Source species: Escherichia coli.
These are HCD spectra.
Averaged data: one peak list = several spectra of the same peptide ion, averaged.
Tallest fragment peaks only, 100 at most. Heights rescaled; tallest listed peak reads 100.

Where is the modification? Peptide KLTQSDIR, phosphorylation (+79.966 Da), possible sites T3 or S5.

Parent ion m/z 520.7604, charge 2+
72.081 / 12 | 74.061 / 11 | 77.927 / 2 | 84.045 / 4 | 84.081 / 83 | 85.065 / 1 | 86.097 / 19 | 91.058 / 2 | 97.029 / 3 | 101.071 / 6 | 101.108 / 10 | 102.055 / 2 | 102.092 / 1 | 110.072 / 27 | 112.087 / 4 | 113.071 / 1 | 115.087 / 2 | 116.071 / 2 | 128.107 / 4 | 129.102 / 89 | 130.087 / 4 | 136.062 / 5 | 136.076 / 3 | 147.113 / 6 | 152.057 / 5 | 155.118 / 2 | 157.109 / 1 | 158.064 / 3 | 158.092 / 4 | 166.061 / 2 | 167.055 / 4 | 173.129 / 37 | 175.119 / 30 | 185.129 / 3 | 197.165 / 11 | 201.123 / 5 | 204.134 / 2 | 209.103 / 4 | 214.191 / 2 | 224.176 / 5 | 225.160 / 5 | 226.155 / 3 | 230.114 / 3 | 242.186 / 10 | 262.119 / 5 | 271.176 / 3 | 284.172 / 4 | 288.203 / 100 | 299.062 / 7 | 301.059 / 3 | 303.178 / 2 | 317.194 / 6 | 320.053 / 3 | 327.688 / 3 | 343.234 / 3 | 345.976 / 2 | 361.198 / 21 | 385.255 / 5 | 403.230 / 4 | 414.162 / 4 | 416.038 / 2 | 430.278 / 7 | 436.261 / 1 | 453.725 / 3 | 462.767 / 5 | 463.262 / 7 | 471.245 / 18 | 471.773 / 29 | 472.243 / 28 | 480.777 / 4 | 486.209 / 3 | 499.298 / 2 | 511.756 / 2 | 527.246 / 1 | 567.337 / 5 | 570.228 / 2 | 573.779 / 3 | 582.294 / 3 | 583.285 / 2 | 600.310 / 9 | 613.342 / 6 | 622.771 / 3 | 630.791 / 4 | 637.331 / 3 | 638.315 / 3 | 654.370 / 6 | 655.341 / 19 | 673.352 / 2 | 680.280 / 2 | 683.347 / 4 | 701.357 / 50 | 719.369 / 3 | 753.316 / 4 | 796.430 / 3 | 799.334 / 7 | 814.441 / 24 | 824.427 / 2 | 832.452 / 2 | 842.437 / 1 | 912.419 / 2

The site is S5, that is, KLTQS[+79.9663]DIR. ion(s): b3 at 343.234 and y4 at 570.228 | fits: S5 | does not fit: T3.

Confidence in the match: very high
Annotated peaks: 288.203: y2; 84.081: K-NH3 immonium; 701.357: y6-H3PO4; 175.119: y1; 471.773: precursor-H3PO4 2+; 814.441: y7-H3PO4; 655.341: b6-H3PO4; 86.097: L/I immonium; 74.061: T immonium; 242.186: b2; 101.108: a1; 600.310: y5-H3PO4; 799.334: y6; 101.071: Q immonium; 224.176: b2-H2O; 225.160: b2-NH3; 158.092: y1-NH3; 403.230: y3; 753.316: b6; 112.087: R-NH3 immonium; 84.045: Q-NH3 immonium; 230.114: internal TQ; 271.176: y2-NH3; 343.234: b3; 912.419: y7; 214.191: a2; 511.756: precursor-H2O 2+; 680.280: y5-H2O; 570.228: y4; 157.109: y1-H2O